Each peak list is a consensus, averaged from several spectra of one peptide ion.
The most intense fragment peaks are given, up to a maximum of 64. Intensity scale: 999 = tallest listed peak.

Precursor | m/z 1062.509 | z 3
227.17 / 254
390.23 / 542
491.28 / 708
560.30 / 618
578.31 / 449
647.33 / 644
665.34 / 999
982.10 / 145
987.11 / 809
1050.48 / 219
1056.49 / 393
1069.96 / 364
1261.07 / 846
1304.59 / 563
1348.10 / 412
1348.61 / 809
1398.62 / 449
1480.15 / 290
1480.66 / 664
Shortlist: {"LIYTSSPSVVFDGVHGIFNADESMPYPDK": 0.60, "something unlisted": 0.40}
Peak assignments:
y19++	1069.96
y23++	1261.07
y24++	1304.59
y25++	1348.10
y26++	1398.62
y27++	1480.15
y27+++	987.11
b2	227.17
b3	390.23
b4	491.28
b5	578.31
b6	665.34
b5-H2O	560.30
b6-H2O	647.33
prec-H2O+++	1056.49
y25++ isotope	1348.61
y27++ isotope	1480.66

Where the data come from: Biological source: Zea mays. The data were collected using CID fragmentation.